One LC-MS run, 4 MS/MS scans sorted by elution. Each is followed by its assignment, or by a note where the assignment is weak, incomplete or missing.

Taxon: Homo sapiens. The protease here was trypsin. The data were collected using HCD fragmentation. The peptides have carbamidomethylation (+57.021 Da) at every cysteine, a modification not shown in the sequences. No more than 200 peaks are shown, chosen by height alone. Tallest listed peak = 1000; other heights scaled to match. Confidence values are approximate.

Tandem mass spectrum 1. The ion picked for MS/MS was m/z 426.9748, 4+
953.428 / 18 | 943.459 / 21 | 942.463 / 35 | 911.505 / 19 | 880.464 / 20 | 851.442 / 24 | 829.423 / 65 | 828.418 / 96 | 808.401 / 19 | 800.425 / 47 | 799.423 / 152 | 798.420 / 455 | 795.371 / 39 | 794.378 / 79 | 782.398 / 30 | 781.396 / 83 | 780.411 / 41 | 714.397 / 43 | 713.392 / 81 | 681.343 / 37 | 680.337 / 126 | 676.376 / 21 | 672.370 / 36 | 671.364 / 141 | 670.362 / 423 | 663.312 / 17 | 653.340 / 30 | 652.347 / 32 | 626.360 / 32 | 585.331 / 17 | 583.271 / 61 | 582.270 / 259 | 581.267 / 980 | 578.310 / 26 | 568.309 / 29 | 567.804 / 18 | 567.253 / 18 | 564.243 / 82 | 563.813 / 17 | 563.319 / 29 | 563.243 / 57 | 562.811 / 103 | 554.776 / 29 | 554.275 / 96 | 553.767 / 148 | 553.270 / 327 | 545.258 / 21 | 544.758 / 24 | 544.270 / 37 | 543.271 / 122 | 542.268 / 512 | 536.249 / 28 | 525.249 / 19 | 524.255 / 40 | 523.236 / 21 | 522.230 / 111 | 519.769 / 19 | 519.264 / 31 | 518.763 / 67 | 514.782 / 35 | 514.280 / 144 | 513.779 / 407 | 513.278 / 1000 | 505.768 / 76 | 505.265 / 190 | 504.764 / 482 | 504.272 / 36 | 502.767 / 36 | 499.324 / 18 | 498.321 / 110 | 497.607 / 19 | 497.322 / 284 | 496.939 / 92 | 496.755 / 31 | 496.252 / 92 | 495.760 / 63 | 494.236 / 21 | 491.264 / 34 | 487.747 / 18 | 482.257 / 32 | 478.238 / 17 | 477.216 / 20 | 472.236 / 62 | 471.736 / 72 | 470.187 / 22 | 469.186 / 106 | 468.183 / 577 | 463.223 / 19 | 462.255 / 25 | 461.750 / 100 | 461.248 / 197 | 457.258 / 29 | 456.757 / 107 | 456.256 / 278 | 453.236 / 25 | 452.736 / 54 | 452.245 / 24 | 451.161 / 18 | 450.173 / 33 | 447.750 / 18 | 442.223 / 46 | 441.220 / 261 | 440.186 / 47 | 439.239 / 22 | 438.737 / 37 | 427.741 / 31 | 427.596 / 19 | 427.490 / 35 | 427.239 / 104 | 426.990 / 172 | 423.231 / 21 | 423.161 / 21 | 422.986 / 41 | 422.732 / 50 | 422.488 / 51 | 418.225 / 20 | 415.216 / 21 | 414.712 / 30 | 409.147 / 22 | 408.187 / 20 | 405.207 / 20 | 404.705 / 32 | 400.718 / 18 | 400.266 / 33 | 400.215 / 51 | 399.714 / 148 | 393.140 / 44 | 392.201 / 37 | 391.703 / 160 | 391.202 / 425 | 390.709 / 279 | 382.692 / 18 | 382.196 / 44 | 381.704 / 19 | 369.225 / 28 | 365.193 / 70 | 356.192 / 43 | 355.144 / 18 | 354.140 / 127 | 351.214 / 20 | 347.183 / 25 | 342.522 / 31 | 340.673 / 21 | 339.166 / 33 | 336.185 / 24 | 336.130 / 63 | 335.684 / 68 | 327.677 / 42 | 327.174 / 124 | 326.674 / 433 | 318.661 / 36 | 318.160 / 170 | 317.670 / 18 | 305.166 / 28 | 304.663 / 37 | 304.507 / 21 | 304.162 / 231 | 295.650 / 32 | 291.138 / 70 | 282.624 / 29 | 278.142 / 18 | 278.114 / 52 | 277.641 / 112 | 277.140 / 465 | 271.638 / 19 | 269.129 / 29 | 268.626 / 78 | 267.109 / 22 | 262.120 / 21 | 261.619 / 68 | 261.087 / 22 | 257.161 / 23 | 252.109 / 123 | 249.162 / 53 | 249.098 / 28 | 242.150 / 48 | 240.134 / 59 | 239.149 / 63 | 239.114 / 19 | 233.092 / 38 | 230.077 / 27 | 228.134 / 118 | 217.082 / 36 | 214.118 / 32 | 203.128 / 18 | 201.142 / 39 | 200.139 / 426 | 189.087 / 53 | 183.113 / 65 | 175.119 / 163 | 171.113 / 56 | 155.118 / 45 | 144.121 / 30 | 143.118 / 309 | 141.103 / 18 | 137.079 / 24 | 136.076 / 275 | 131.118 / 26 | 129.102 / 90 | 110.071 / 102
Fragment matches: 175.119 [y1]; 304.162 [y2]; 441.220 [y3]; 542.268 [y4]; 271.638 [y4(2+)]; 670.362 [y5]; 335.684 [y5(2+)]; 798.420 [y6]; 399.714 [y6(2+)]; 911.505 [y7]; 456.256 [y7(2+)]; 304.507 [y7(3+)]; 513.278 [y8(2+)]; 342.522 [y8(3+)]; 562.811 [y9(2+)]; 676.376 [y11(2+)]; 496.939 [y12(3+)]; 217.082 [b2]; 354.140 [b3]; 468.183 [b4]; 581.267 [b5]; 291.138 [b5(2+)]; 680.337 [b6]; 340.673 [b6(2+)]; 794.378 [b7]; 524.255 [y4-H2O]; 652.347 [y5-H2O]; 653.340 [y5-NH3]; 780.411 [y6-H2O]; 781.396 [y6-NH3]; 390.709 [y6-H2O(2+)]; 391.202 [y6-NH3(2+)]; 504.272 [y8-H2O(2+)]; 504.764 [y8-NH3(2+)]; 336.130 [b3-H2O]; 450.173 [b4-H2O]; 451.161 [b4-NH3]; 564.243 [b5-NH3]; 282.624 [b5-NH3(2+)]; 663.312 [b6-NH3]; 189.087 [a2]; 440.186 [a4]; 553.270 [a5]; 200.139 [NL-CO internal]; 214.118 [VN internal]; 228.134 [NL internal]; 239.114 [TH internal]; 242.150 [IQ internal]; 249.098 [EH-H2O internal]; 252.109 [HN internal]; 257.161 [QK internal]; 267.109 [EH internal]; 356.192 [NIQ internal]; 365.193 [HNL internal]; 494.236 [EHNL internal]; 496.252 [KTHE internal]; 110.071 [immonium H]; 201.142 [NL-CO internal iso1]; 305.166 [y2 iso1]; 336.185 [y5(2+) iso1]; 355.144 [b3 iso1]; 391.703 [y6-NH3(2+) iso1]; 392.201 [y6-NH3(2+) iso2]; 400.215 [y6(2+) iso1]; 400.718 [y6(2+) iso2]; 442.223 [y3 iso1]; 456.757 [y7(2+) iso1]; 457.258 [y7(2+) iso2]; 469.186 [b4 iso1]; 470.187 [b4 iso2]; 505.265 [y8-NH3(2+) iso1]; 505.768 [y8-NH3(2+) iso2]; 513.779 [y8(2+) iso1]; 514.280 [y8(2+) iso2]; 514.782 [y8(2+) iso3]; 543.271 [y4 iso1]; 544.270 [y4 iso2]; 554.275 [a5 iso1]; 582.270 [b5 iso1]; 583.271 [b5 iso2]; 671.364 [y5 iso1]; 672.370 [y5 iso2]; 681.343 [b6 iso1]; 782.398 [y6-NH3 iso1]; 799.423 [y6 iso1]; 800.425 [y6 iso2]
Possible peptides: {"SEHNLVNIQKTHER": 0.99}
Mods: none; Precursor mass error: -0.1 ppm; Order not fixed by the main ion series: S1-E2

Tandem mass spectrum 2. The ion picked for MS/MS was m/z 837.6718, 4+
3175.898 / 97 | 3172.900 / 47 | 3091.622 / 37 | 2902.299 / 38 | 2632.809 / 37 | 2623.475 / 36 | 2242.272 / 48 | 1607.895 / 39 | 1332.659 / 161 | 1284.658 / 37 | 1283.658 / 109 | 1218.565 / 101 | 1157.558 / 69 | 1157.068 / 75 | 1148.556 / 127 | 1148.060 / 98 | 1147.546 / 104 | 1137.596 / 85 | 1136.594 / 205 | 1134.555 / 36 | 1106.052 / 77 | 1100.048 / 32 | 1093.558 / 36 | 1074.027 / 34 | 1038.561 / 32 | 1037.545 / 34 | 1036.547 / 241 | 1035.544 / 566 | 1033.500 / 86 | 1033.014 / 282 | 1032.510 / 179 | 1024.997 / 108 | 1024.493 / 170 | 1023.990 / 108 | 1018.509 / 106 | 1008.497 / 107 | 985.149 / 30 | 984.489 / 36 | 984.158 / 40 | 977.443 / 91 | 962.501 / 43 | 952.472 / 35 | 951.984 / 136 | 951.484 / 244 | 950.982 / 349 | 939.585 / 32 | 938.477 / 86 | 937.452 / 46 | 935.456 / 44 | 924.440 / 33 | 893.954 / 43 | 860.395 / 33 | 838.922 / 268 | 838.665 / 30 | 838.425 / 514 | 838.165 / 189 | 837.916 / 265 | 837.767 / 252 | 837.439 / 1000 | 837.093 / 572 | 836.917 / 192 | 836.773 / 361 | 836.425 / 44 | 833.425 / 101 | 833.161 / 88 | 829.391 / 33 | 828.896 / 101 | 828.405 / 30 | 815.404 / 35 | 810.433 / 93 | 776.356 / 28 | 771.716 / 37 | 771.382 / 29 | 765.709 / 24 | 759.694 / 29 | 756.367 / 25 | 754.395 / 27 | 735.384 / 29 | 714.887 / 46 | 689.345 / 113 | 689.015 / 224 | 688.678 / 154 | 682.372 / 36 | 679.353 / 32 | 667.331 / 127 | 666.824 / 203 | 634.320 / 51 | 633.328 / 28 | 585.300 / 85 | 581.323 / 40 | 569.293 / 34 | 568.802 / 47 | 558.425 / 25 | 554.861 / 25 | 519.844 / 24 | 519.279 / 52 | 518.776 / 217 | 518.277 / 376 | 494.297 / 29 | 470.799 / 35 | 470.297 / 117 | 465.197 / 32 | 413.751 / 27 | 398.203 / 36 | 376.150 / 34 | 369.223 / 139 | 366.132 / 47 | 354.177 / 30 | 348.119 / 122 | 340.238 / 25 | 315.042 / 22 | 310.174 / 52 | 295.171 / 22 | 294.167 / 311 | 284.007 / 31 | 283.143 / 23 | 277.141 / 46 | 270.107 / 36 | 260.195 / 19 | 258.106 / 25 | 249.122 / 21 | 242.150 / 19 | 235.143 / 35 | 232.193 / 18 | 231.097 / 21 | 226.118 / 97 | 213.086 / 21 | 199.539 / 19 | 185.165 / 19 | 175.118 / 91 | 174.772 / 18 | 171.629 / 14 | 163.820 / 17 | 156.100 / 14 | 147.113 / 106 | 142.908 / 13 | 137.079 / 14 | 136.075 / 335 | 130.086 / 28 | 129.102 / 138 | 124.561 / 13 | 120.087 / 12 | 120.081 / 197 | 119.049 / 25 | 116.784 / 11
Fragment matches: 147.113 [y1]; 260.195 [y2]; 494.297 [y4]; 581.323 [y5]; 682.372 [y6]; 810.433 [y7]; 938.477 [y8]; 1035.544 [y9]; 518.277 [y9(2+)]; 1136.594 [y10]; 568.802 [y10(2+)]; 1283.658 [y11]; 1018.509 [y29(3+)]; 294.167 [b2]; 413.751 [b7(2+)]; 939.585 [b8]; 470.297 [b8(2+)]; 893.954 [b18(2+)]; 950.982 [b19(2+)]; 634.320 [b19(3+)]; 1032.510 [b20(2+)]; 688.678 [b20(3+)]; 1106.052 [b21(2+)]; 771.382 [b22(3+)]; 129.102 [y1-H2O]; 130.086 [y1-NH3]; 633.328 [y11-H2O(2+)]; 277.141 [b2-NH3]; 1023.990 [b20-NH3(2+)]; 1147.546 [b22-H2O(2+)]; 833.161 [prec-NH3(4+)]; 226.118 [PQ internal]; 249.122 [FT internal]; 354.177 [PQQ internal]; 120.081 [immonium F]; 136.075 [immonium Y]; 137.079 [immonium Y iso1]; 295.171 [b2 iso1]; 470.799 [b8(2+) iso1]; 518.776 [y9(2+) iso1]; 519.279 [y9(2+) iso2]; 689.015 [b20(3+) iso1]; 689.345 [b20(3+) iso2]; 771.716 [b22(3+) iso1]; 951.484 [b19(2+) iso1]; 951.984 [b19(2+) iso2]; 1024.493 [b20-NH3(2+) iso1]; 1024.997 [b20-NH3(2+) iso2]; 1033.014 [b20(2+) iso1]; 1036.547 [y9 iso1]; 1037.545 [y9 iso2]; 1137.596 [y10 iso1]; 1284.658 [y11 iso1]
Possible peptides: {"HRPPPIKLPSSSGNSSSGNYFTPQQTSSFLK as its M+1 isotope": 0.65, "HRPPPIKLPSSSGN(deam)SSSGNYFTPQQTSSFLK": 0.15, "HRPPPIKLPSSSGNSSSGN(deam)YFTPQQTSSFLK": 0.10}

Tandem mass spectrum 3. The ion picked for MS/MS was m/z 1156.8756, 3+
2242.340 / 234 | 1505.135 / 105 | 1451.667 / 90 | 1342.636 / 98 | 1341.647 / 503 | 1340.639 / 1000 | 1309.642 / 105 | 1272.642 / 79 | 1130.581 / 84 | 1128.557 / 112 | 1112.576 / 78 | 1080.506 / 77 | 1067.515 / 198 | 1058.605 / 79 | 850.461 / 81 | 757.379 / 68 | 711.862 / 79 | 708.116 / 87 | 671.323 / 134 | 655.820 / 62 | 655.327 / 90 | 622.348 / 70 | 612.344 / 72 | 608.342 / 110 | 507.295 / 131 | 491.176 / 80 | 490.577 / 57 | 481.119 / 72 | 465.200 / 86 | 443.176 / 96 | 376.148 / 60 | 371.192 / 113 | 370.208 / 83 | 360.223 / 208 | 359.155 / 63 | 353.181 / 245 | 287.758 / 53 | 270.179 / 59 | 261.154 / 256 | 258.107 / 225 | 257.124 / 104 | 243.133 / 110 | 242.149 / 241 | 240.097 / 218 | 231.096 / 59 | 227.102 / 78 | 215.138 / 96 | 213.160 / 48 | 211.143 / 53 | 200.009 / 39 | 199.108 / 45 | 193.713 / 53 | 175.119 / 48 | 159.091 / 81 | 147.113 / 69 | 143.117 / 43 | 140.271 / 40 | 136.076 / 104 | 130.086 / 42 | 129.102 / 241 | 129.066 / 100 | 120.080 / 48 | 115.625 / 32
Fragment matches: 147.113 [y1]; 261.154 [y2]; 360.223 [y3]; 507.295 [y4]; 608.342 [y5]; 850.461 [y7]; 1128.557 [y9]; 1340.639 [y11]; 243.133 [b2]; 612.344 [b5]; 1067.515 [b9]; 1309.642 [b11]; 129.102 [y1-H2O]; 130.086 [y1-NH3]; 1451.667 [y12-NH3]; 215.138 [a2]; 231.096 [TE internal]; 240.097 [EQ-H2O internal]; 242.149 [IQ internal]; 257.124 [QQ internal]; 258.107 [EQ internal]; 359.155 [TEQ internal]; 370.208 [IQQ internal]; 376.148 [PDY internal]; 491.176 [PDYD internal]; 120.080 [immonium F]; 136.076 [immonium Y]; 159.091 [immonium W]; 1341.647 [y11 iso1]
Possible peptides: {"EIIQQGPDWLELSEMTEQPDYDLETFVNK as its M+1 isotope": 0.85, "something unlisted": 0.15}
Mods: none; Order not fixed by the main ion series: E1-I2, I3-Q5, G6-W9, L10-E11, L12-Q18, P19-D20, Y21-D22, L23-E24

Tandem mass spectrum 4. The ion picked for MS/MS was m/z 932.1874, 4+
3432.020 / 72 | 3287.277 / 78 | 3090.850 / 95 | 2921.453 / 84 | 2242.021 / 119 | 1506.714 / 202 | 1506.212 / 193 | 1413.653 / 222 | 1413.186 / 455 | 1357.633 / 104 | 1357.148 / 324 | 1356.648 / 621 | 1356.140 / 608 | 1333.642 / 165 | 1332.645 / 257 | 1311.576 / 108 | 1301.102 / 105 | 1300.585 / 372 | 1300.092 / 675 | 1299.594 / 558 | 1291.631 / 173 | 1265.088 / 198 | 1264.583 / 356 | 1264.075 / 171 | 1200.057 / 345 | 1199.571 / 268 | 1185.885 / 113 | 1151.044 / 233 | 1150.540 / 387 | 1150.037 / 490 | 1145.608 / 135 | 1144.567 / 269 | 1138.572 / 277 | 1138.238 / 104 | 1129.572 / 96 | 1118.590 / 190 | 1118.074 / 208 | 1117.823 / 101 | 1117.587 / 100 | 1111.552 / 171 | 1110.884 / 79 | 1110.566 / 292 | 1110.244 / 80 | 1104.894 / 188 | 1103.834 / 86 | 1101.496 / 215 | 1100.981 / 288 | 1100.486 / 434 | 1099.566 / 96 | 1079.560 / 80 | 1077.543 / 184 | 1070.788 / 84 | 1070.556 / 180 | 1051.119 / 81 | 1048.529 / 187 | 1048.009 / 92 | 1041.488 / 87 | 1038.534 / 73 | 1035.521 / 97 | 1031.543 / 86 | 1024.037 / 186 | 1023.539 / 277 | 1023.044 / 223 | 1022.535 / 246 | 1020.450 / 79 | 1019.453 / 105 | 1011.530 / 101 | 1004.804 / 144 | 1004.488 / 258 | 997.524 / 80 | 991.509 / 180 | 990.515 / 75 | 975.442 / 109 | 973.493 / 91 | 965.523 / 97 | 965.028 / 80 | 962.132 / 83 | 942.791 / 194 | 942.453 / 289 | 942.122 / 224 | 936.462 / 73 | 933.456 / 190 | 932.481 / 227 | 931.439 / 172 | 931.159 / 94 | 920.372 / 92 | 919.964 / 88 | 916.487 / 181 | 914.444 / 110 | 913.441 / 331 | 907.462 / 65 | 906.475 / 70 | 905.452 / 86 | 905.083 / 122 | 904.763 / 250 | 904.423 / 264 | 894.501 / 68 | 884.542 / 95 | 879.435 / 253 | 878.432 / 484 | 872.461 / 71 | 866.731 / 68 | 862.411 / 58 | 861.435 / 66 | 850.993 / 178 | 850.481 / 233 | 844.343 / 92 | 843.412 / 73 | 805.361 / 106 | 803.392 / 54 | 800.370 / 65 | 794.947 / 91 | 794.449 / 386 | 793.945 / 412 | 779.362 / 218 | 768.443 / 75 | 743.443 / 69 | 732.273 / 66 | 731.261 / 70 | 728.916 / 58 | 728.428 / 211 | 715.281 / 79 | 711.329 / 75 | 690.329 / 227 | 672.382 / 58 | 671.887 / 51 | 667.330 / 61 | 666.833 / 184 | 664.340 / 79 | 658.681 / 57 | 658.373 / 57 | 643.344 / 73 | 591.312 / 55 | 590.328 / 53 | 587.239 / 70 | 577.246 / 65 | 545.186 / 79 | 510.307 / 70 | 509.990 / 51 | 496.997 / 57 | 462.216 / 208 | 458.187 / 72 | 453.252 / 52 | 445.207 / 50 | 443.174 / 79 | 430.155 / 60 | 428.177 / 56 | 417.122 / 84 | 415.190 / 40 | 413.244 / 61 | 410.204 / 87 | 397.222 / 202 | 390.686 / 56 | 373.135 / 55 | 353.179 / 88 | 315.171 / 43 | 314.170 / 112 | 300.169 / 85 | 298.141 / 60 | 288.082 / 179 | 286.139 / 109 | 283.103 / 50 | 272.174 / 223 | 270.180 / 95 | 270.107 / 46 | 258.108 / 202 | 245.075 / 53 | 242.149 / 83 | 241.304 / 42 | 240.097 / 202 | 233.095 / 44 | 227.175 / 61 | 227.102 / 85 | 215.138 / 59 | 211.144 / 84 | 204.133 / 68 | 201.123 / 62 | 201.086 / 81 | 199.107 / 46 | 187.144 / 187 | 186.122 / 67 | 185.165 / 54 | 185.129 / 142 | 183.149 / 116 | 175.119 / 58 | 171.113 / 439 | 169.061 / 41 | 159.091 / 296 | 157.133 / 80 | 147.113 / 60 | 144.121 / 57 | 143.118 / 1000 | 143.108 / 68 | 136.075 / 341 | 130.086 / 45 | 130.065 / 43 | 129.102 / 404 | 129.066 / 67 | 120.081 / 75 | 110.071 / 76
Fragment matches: 147.113 [y1]; 204.133 [y2]; 462.216 [y4]; 577.246 [y5]; 690.329 [y6]; 805.361 [y7]; 920.372 [y8]; 1019.453 [y9]; 1311.576 [y11]; 975.442 [y17(2+)]; 1100.486 [y19(2+)]; 1150.037 [y20(2+)]; 1199.571 [y21(2+)]; 1264.075 [y22(2+)]; 1299.594 [y23(2+)]; 866.731 [y23(3+)]; 1356.140 [y24(2+)]; 904.423 [y24(3+)]; 942.122 [y25(3+)]; 171.113 [b2]; 286.139 [b3]; 458.187 [b5]; 587.239 [b6]; 715.281 [b7]; 129.102 [y1-H2O]; 130.086 [y1-NH3]; 186.122 [y2-H2O]; 711.329 [y12-H2O(2+)]; 143.118 [a2]; 288.082 [DGD internal]; 314.170 [LAE internal]; 373.135 [DEQ internal]; 417.122 [DGDE internal]; 430.155 [GDEQ internal]; 110.071 [immonium H]; 136.075 [immonium Y]; 159.091 [immonium W]; 144.121 [a2 iso1]; 315.171 [LAE internal iso1]; 904.763 [y24(3+) iso1]; 942.453 [y25(3+) iso1]; 942.791 [y25(3+) iso2]; 1020.450 [y9 iso1]; 1100.981 [y19(2+) iso1]; 1150.540 [y20(2+) iso1]; 1151.044 [y20(2+) iso2]; 1264.583 [y22(2+) iso1]; 1265.088 [y22(2+) iso2]; 1300.092 [y23(2+) iso1]; 1300.585 [y23(2+) iso2]; 1356.648 [y24(2+) iso1]; 1357.148 [y24(2+) iso2]
Possible peptides: {"AVDGDEQWILAEVVSYSHATNKYEVDDIDEEGK as its M+1 isotope": 0.90}
Mods: none; Order not fixed by the main ion series: A1-V2, G4-D5, S15-Y16, S17-K22, Y23-E24